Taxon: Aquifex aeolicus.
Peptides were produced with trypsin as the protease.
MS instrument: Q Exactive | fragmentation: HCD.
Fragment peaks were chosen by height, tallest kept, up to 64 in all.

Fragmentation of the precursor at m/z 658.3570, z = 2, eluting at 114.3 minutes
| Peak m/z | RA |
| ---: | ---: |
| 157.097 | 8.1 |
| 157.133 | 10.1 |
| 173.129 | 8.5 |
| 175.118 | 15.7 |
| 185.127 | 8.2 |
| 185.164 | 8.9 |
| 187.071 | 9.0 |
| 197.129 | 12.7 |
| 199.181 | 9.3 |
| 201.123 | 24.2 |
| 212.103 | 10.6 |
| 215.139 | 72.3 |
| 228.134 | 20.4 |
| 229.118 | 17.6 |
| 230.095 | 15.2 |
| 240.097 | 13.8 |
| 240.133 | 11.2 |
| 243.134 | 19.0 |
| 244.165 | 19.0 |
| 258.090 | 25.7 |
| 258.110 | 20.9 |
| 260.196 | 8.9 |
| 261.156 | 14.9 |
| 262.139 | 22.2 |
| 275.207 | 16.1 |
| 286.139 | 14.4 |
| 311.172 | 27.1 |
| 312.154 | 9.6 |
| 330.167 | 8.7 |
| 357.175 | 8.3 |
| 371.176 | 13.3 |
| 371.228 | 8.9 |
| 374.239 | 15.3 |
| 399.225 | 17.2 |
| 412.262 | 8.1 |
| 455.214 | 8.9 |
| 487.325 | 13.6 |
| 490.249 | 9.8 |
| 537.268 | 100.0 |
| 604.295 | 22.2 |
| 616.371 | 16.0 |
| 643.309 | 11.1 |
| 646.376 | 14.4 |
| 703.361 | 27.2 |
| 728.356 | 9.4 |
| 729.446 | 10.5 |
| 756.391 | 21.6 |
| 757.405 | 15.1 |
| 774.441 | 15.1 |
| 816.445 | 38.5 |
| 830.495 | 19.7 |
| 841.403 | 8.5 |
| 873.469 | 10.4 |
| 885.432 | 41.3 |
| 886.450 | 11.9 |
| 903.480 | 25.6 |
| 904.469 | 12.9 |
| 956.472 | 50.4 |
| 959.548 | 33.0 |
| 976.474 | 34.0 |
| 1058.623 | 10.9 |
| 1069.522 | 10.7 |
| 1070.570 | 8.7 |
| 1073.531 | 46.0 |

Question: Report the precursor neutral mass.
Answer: Subtract 1.00728 from the m/z and multiply the result by 2: 1314.699 Da.

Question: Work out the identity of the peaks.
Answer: 261.16 y_2, 374.24 y_3, 487.33 y_4, 616.37 y_5, 729.45 y_6, 830.50 y_7, 959.55 y_8, 1058.62 y_9, 187.07 b_2, 258.11 b_3, 357.18 b_4, 240.10 b_3-H2O

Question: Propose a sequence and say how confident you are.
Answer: EGAVETLELLNK (very high)

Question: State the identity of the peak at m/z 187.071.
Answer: m/z 187.071 represents b_2, namely the first 2 residues (EG), charge 1+.